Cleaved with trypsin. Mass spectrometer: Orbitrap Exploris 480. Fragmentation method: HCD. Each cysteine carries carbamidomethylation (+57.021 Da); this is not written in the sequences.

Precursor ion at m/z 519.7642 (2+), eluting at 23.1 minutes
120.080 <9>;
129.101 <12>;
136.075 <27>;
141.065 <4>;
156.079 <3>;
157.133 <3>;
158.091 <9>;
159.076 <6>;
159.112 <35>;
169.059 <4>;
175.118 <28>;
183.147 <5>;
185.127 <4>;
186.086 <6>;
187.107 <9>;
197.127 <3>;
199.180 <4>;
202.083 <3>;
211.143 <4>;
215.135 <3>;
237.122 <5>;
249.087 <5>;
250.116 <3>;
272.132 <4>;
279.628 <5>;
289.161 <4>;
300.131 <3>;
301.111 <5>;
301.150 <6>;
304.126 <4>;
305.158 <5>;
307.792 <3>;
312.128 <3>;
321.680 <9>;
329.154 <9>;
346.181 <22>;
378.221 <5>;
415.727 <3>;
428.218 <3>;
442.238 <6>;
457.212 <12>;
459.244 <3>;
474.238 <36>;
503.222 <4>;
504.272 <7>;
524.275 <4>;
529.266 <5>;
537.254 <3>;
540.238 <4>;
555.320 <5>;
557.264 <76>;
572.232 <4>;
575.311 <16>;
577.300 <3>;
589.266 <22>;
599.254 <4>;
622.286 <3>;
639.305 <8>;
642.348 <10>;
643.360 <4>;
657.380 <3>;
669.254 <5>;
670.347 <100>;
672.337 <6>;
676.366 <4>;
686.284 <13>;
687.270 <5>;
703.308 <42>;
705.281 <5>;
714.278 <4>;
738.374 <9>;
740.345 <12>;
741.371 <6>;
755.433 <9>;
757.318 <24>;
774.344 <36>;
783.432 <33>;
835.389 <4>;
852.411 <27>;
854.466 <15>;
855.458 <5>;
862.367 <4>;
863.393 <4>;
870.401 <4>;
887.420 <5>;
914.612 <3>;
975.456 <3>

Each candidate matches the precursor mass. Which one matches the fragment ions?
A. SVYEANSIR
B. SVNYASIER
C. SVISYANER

Select B (SVNYASIER).

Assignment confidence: very high
Explained peaks: 159.11 = a_2 | 175.12 = y_1 | 136.08 = imm Y | 852.41 = y_7 | 575.31 = y_5 | 738.37 = y_6 | 187.11 = b_2 | 158.09 = y_1-NH3 | 504.27 = y_4 | 301.15 = b_3 | 835.39 = y_7-NH3 | 622.29 = b_6